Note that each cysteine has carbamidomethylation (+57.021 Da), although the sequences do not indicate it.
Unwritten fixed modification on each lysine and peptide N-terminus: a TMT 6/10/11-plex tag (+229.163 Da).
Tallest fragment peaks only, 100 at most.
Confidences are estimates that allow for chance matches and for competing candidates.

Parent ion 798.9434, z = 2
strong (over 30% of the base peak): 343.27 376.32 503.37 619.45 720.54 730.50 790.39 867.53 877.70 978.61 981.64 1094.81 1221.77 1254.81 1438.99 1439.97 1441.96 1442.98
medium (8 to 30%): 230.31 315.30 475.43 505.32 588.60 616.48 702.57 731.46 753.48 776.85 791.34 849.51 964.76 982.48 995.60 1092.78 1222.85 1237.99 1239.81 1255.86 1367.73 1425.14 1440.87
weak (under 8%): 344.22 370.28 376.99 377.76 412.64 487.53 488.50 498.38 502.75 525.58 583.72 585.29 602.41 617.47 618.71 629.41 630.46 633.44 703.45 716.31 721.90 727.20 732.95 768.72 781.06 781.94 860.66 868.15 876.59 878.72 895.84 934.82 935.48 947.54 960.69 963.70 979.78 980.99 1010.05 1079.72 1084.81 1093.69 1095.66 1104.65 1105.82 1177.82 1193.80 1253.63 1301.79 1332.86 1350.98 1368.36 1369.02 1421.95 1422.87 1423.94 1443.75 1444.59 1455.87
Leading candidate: LCINFTNEK, almost certain
Mods: only the fixed ones | Precursor mass error: -1.5 ppm | Cleavage: one end was not made by the enzyme
Fragment assignments:
a1	315.30
b1	343.27
y1	376.32
a2	475.43
b2	503.37
y2	505.32
a3	588.60
y3-NH3	602.41
b3	616.48
b3 13C	617.47
y3	619.45
y4-H2O or a4	702.57
y4	720.54
b4	730.50
b4 13C	731.46
p-H2O(2+)	790.39
y5-H2O or a5	849.51
y5	867.53
b5	877.70
b5 13C	878.72
b6-H2O	960.69
y6-H2O	963.70
b6	978.61
b6 13C	979.78
y6	981.64
y6 13C	982.48
b7	1092.78
b7 13C	1093.69
y7	1094.81
y7 13C	1095.66
b8	1221.77
b8 13C	1222.85
y8	1254.81
y8 13C	1255.86

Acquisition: The sample was taken from Mus musculus. Conditions of this sample: strain: Diversity Outbred; material: heart; mixed in run: 10 mice of ages 6, 12 and 18 months, both sexes. Protease used: trypsin. MS/MS on Orbitrap Fusion, fragmentation by CID. Fragment m/z values are accurate only to about 0.5.